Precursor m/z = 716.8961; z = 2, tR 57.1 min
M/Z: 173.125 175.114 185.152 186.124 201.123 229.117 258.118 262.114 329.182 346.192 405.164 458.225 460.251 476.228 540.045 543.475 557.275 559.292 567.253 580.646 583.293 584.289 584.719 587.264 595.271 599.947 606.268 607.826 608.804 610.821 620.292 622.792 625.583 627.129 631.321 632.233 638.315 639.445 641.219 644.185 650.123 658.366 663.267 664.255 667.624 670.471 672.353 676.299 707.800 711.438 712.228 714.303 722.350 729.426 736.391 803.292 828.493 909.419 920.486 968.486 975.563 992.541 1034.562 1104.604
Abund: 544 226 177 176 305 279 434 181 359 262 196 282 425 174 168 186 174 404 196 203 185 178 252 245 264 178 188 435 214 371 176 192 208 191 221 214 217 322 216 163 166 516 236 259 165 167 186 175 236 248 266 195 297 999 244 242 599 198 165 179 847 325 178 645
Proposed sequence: SLQEFVAVVNAQK
P(correct): 99%
Also possible: none close
Matched intensity: 28% | Cleavages seen: 6 of 12 | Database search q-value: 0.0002 | Taxon: Toxoplasma gondii | Residues the ladder does not order: S1-L2, A7-V9, N10-K13
Fragment ions:
m/z 729.426: y7
m/z 975.563: y9
m/z 1104.604: y10
m/z 828.493: y8
m/z 607.826: y11-H2O 2+
m/z 460.251: y4
m/z 329.182: b3
m/z 201.123: b2
m/z 458.225: b4

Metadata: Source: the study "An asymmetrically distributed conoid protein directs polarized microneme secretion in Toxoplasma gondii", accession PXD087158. The sample was obtained from Toxoplasma gondii ME49. Sample details: extract: streptavidin enrichment of biotinylated proteins, in-gel tryptic digest. For digestion, trypsin was used.